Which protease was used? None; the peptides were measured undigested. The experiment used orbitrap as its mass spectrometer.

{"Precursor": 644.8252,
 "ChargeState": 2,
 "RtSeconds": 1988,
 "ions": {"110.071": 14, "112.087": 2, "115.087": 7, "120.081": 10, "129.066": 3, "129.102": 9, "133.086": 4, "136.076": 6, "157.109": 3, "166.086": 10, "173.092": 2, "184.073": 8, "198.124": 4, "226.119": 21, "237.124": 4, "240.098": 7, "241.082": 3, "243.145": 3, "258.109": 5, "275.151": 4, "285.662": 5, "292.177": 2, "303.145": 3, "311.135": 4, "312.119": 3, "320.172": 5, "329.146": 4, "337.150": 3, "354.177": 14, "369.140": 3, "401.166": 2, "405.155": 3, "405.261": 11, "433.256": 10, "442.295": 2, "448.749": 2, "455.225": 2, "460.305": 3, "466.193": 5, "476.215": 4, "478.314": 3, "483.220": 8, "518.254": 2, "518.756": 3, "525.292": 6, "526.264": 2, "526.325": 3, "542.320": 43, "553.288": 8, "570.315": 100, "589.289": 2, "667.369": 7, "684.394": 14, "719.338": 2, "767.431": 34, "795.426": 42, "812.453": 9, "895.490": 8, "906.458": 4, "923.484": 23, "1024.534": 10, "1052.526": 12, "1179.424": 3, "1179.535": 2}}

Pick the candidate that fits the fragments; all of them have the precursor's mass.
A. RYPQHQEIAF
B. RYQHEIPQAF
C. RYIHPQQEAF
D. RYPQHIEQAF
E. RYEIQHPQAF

RYIHPQQEAF, listed as C.

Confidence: firm, 99%
Fragment annotation: immonium H 110.071, immonium R-NH3 112.087, immonium F 120.081, immonium Y 136.076, y1 166.086, internal PQ-CO 198.124, internal PQ 226.119, y2 237.124, internal QE-H2O 240.098, internal QE 258.109, a2 292.177, b2-NH3 303.145, internal QEA-H2O 311.135, b2 320.172, internal QEA 329.146, internal PQQ 354.177, a3 405.261, b3 433.256, y4-H2O 476.215, internal PQQE 483.220, b8-NH3++ 518.254, a4 542.320, b4-NH3 553.288, b4 570.315, b5 667.369, y6 719.338, a6 767.431, b6 795.426, a7 895.490, b7-NH3 906.458, b7 923.484, a8 1024.534, b8 1052.526